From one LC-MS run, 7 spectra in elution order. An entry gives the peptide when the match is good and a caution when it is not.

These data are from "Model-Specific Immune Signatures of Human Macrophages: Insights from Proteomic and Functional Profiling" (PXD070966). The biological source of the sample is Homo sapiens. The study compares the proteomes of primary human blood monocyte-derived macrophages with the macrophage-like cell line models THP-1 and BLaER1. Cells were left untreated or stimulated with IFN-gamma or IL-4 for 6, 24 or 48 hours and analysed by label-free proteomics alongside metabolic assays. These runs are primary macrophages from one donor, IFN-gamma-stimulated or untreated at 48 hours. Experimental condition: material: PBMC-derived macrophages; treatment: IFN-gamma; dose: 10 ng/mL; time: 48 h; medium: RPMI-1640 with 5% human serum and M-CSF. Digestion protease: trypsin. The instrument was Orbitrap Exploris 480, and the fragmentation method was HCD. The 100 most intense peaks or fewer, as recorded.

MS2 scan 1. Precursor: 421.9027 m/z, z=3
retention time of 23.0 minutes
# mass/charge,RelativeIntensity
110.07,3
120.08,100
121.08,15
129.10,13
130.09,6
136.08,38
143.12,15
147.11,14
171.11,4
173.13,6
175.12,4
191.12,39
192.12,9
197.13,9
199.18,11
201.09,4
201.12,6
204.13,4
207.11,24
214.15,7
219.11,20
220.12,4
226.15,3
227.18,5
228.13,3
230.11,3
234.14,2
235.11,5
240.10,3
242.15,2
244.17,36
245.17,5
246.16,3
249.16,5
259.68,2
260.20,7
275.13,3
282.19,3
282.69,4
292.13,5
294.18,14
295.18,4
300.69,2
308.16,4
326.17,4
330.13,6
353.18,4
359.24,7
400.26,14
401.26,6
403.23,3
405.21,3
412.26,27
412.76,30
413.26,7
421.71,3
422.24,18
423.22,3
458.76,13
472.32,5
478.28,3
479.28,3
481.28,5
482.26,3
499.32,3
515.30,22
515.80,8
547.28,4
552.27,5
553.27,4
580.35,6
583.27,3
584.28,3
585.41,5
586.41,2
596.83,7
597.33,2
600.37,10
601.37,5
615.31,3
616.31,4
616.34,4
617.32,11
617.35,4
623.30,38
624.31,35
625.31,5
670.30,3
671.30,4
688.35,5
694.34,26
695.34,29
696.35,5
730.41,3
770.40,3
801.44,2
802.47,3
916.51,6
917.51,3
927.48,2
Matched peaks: 129.10: y1-H2O | 130.09: y1-NH3 | 136.08: immonium Y | 147.11: y1 | 207.11: a2 | 235.11: b2 | 260.20: y2 | 458.76: y7²⁺ | 515.30: y8²⁺ | 515.80: y8²⁺+i | 596.83: y9²⁺ | 597.33: y9²⁺+i | 617.35: y5 | 802.47: y6 | 916.51: y7 | 917.51: y7+i
Peptide call: AYINK[Carbamidomethyl]VEELK
ID confidence: fair, 75%
Other candidates: none

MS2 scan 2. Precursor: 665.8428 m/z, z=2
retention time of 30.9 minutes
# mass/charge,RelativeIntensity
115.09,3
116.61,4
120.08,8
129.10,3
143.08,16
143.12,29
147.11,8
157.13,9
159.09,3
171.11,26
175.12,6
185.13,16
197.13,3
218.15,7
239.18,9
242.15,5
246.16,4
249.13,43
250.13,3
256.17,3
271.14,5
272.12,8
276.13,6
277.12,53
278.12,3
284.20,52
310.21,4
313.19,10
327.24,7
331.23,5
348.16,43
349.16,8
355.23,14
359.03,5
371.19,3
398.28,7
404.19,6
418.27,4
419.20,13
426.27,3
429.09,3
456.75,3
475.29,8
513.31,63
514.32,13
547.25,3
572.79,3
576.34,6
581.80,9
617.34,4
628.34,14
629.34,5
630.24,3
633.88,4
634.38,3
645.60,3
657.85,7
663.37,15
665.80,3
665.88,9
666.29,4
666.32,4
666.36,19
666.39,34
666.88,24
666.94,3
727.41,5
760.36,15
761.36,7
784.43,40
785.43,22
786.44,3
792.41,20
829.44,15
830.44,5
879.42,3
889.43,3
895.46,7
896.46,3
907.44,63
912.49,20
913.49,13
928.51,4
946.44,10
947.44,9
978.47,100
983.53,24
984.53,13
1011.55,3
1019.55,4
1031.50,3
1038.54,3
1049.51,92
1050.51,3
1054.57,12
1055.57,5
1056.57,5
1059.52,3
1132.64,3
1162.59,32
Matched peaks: 175.12: y1 | 242.15: internal GLA | 246.16: y2 | 249.13: a2 | 250.13: a2+i | 256.17: internal LAA | 271.14: internal AAQ | 272.12: internal GVD | 277.12: b2 | 278.12: b2+i | 348.16: b3 | 349.16: b3+i | 419.20: b4 | 456.75: y9²⁺ | 513.31: y5 | 514.32: y5+i | 547.25: b5 | 628.34: y6 | 629.34: y6+i | 727.41: y7 | 784.43: y8 | 785.43: y8+i | 786.44: y8+2i | 895.46: y9-NH3 | 896.46: y9-NH3+i | 912.49: y9 | 913.49: y9+i | 983.53: y10 | 984.53: y10+i | 1054.57: y11 | 1055.57: y11+i | 1056.57: y11+2i
Peptide call: M[Dioxidation]LAAQGVDPGLAR
ID confidence: fair, 75%
Other candidates: none

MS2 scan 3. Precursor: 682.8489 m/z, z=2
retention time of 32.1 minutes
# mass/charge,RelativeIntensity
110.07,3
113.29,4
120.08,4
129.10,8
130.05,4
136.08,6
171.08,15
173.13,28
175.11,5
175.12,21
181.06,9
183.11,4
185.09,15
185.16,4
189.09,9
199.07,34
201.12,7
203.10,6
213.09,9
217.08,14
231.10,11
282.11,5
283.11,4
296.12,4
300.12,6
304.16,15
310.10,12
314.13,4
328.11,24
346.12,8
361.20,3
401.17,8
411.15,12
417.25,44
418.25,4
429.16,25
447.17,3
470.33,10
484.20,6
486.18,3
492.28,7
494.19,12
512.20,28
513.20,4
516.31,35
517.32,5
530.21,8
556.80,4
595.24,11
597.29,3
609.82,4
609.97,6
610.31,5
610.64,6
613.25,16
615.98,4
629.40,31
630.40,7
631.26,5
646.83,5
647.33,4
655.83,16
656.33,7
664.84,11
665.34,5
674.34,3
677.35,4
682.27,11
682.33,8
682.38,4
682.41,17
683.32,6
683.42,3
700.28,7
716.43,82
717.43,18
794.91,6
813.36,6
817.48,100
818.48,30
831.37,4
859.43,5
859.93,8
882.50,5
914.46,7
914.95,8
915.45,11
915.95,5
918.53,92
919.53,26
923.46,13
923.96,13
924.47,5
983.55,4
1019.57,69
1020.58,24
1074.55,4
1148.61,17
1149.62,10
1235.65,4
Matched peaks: 173.13: internal SL-CO | 175.11: internal TT-CO | 175.12: y1 | 183.11: internal SL-H2O | 185.09: internal TT-H2O | 189.09: a2 | 199.07: b2-H2O | 201.12: internal SL | 203.10: internal TT | 213.09: internal ET-H2O | 217.08: b2 | 231.10: internal ET | 304.16: y2 | 328.11: b3-H2O | 346.12: b3 | 417.25: y3 | 418.25: y3+i | 429.16: b4-H2O | 447.17: b4 | 516.31: y4 | 517.32: y4+i | 530.21: b5-H2O | 609.82: y11-NH3²⁺ | 629.40: y5 | 630.40: y5+i | 631.26: b6-H2O | 674.34: parent-NH3²⁺ | 716.43: y6 | 717.43: y6+i | 817.48: y7 | 818.48: y7+i | 831.37: b8-H2O | 918.53: y8 | 919.53: y8+i | 1019.57: y9 | 1020.58: y9+i | 1148.61: y10 | 1149.62: y10+i | 1235.65: y11
Peptide call: ESETTTSLVLER
ID confidence: firm, 99%
Other candidates: none
Stretches of unproven order: none

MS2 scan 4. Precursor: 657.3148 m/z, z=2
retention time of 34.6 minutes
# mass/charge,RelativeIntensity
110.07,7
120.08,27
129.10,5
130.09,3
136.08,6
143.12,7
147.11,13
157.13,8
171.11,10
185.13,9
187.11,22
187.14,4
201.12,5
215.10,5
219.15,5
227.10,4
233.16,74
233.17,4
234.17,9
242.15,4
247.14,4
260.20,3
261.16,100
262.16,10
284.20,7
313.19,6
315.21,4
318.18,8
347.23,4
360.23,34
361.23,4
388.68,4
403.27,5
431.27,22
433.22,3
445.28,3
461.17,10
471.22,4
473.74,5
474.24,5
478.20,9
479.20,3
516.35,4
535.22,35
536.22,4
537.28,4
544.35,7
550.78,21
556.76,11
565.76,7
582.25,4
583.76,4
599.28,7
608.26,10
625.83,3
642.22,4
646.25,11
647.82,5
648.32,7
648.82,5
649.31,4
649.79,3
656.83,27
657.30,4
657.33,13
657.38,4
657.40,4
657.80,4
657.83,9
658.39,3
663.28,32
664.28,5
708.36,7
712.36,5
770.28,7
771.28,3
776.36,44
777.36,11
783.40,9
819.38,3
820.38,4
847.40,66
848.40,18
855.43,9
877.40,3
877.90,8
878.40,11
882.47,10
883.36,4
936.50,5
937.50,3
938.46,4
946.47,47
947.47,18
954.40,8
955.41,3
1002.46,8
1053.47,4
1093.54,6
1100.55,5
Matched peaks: 120.08: immonium F | 129.10: y1-H2O | 130.09: y1-NH3 | 147.11: y1 | 233.16: a2 | 234.17: a2+i | 261.16: b2 | 262.16: b2+i | 284.20: internal VAL | 313.19: internal ALQ | 318.18: internal FVA | 360.23: b3 | 361.23: b3+i | 403.27: a4 | 431.27: b4 | 516.35: a5 | 544.35: b5 | 642.22: y5 | 648.32: parent-H2O²⁺ | 648.82: parent-H2O²⁺+i | 770.28: y6 | 771.28: y6+i | 883.36: y7 | 954.40: y8 | 955.41: y8+i | 1053.47: y9
Peptide call: LFVALQGC[Carbamidomethyl]M[Dioxidation]DK
ID confidence: good, 85%
Other candidates: none
Stretches of unproven order: L1-F2, G7-D10

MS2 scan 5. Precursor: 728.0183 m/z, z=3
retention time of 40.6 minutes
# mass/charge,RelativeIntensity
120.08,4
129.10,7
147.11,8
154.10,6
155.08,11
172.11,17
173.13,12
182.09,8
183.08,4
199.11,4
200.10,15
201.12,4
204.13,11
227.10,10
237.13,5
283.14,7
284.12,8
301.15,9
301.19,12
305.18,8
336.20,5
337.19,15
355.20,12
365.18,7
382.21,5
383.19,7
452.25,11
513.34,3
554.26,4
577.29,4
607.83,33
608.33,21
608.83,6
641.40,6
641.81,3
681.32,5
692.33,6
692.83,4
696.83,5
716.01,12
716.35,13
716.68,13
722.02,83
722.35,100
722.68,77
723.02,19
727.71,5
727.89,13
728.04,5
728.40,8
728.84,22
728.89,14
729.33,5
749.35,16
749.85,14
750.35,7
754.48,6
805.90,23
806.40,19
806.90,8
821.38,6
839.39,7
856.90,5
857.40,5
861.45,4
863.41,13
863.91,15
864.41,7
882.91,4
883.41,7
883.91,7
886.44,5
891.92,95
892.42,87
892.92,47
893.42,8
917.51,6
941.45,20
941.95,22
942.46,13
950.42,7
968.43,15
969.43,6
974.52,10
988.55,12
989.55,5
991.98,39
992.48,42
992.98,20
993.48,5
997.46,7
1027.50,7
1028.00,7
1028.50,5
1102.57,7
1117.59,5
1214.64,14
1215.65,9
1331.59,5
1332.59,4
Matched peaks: 120.08: immonium F | 129.10: y1-H2O | 147.11: y1 | 155.08: internal PG | 172.11: a2 | 173.13: internal TV-CO | 182.09: b2-H2O | 183.08: b2-NH3 | 200.10: b2 | 201.12: internal TV | 204.13: y2 | 283.14: b3-H2O | 284.12: b3-NH3 | 301.15: b3 | 305.18: y3 | 382.21: b4-H2O | 383.19: b4-NH3 | 452.25: y4 | 554.26: b6-H2O | 577.29: y10²⁺ | 641.81: y11²⁺ | 692.33: y12²⁺ | 692.83: y12²⁺+i | 722.02: parent-H2O³⁺ | 722.35: parent-H2O³⁺+i | 722.68: parent-H2O³⁺+2i | 723.02: parent-H2O³⁺+3i | 749.35: y13²⁺ | 749.85: y13²⁺+i | 750.35: y13²⁺+2i | 805.90: y14²⁺ | 806.40: y14²⁺+i | 806.90: y14²⁺+2i | 856.90: b16-H2O²⁺ | 857.40: b16-H2O²⁺+i | 863.41: y15²⁺ | 863.91: y15²⁺+i | 864.41: y15²⁺+2i | 882.91: y16-H2O²⁺ | 883.41: b9-NH3 | 891.92: y16²⁺ | 892.42: y16²⁺+i | 892.92: y16²⁺+2i | 893.42: y16²⁺+3i | 941.45: y17²⁺ | 941.95: y17²⁺+i | 942.46: y17²⁺+2i | 991.98: y18²⁺ | 992.48: y18²⁺+i | 992.98: y18²⁺+2i | 993.48: y18²⁺+3i | 997.46: y9 | 1027.50: y19²⁺ | 1028.00: y19²⁺+i | 1028.50: y19²⁺+2i
Peptide call: QATVGDINTERPGM[Dioxidation]LDFTGK
ID confidence: good, 85%
Other candidates: none
Stretches of unproven order: P12-D16

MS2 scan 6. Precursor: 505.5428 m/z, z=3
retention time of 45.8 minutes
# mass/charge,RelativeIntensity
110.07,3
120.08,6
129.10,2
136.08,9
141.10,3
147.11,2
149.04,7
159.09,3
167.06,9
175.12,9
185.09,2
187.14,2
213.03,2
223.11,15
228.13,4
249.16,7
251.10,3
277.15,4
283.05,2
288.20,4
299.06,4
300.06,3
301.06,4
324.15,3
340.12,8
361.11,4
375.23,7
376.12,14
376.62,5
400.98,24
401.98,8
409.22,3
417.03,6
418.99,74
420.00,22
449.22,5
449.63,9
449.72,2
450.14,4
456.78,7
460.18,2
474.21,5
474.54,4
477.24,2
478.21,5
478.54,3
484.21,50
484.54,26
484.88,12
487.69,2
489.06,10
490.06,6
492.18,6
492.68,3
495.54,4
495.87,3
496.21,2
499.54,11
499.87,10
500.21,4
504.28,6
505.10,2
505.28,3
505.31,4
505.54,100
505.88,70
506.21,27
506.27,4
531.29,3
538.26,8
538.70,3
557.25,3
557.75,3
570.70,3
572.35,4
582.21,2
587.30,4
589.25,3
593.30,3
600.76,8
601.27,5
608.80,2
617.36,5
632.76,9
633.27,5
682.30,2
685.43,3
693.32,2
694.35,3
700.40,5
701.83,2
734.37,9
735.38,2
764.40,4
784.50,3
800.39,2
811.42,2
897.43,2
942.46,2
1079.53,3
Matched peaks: 136.08: immonium Y | 175.12: y1 | 223.11: a2 | 251.10: b2 | 288.20: y2 | 375.23: y3 | 484.21: parent-CH4SO³⁺ | 484.54: parent-CH4SO³⁺+i | 484.88: parent-CH4SO³⁺+2i | 499.54: parent-H2O³⁺ | 499.87: parent-H2O³⁺+i | 500.21: parent-H2O³⁺+2i | 505.54: parent³⁺ | 505.88: parent³⁺+i | 506.21: parent³⁺+2i | 557.25: y9-CH4SO²⁺ | 557.75: y9-CH4SO²⁺+i | 589.25: y9²⁺ | 600.76: y10-CH4SO²⁺ | 601.27: y10-CH4SO²⁺+i | 617.36: y5 | 632.76: y10²⁺ | 633.27: y10²⁺+i | 700.40: y6-CH4SO | 764.40: y6
Peptide call: SYSPYDM[Oxidation]LESIR with a calcium ion in place of two protons (+37.947 Da); the site is not settled
ID confidence: fair, 75%
Other candidates: none

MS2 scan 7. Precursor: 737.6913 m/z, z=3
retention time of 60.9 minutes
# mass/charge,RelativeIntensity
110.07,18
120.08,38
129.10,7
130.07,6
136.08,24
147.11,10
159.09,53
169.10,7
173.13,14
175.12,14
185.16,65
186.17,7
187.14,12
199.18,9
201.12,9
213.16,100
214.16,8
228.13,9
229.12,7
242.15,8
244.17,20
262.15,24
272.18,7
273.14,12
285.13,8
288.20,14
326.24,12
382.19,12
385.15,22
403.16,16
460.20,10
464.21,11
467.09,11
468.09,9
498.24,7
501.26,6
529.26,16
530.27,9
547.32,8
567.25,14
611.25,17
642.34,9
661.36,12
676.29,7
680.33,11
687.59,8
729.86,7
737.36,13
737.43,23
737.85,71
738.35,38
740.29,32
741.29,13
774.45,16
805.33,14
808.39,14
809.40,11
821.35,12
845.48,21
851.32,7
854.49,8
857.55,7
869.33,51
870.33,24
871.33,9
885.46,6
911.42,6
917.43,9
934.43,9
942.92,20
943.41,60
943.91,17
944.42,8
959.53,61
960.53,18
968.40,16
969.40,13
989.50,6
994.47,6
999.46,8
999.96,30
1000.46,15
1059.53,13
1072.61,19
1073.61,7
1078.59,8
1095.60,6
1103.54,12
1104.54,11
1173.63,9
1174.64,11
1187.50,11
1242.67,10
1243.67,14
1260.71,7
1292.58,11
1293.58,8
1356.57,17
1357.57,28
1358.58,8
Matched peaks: 110.07: immonium H | 120.08: immonium F | 175.12: y1 | 185.16: a2 | 186.17: a2+i | 213.16: b2 | 214.16: b2+i | 262.15: y2 | 326.24: b3 | 382.19: internal PFH | 464.21: y4 | 529.26: internal PFHF | 611.25: y5 | 676.29: y6-CH4SO | 737.36: parent³⁺ | 740.29: y6 | 741.29: y6+i | 805.33: y7-CH4SO | 851.32: y7-H2O | 854.49: b7 | 869.33: y7 | 870.33: y7+i | 871.33: y7+2i | 942.92: y16²⁺ | 943.41: y16²⁺+i | 943.91: y16²⁺+2i | 944.42: y16²⁺+3i | 968.40: y8 | 969.40: y8+i | 999.46: y17²⁺ | 999.96: y17²⁺+i | 1000.46: y17²⁺+2i | 1095.60: b10 | 1242.67: b11 | 1243.67: b11+i | 1292.58: y12-CH4SO | 1293.58: y12-CH4SO+i | 1356.57: y12 | 1357.57: y12+i | 1358.58: y12+2i
Peptide call: VLLPFHFPGSFVEEM[Oxidation]SDSR via the M+1 peak
ID confidence: firm, 99%
Other candidates: none
Stretches of unproven order: V1-L2, P4-F7, P8-S10, S16-D17